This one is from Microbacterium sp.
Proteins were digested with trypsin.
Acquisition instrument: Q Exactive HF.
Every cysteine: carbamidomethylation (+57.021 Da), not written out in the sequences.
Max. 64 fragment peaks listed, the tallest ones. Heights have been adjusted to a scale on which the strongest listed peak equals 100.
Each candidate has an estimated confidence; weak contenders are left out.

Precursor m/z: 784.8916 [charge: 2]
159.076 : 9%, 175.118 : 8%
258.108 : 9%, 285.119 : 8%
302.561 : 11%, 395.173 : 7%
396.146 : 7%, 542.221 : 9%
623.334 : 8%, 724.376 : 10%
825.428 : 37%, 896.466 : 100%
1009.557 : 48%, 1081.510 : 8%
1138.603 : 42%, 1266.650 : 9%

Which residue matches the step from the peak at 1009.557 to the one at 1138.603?
The separation is 129.046, consistent with glutamate (E) at residue mass 129.043.

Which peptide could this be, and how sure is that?
#1 GSGTQEIATTMAFVR	99%

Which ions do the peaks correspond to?
159.076 internal GT, 175.118 y1, 258.108 internal QE, 285.119 b4-18, 542.221 b6-18, 623.334 y5, 724.376 y6, 825.428 y7, 896.466 y8, 1009.557 y9, 1138.603 y10, 1266.650 y11

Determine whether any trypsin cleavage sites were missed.
Missed cleavages: none.

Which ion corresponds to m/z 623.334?
m/z 623.334 is labelled y5, which refers to the last 5 residues (MAFVR), charge 1+.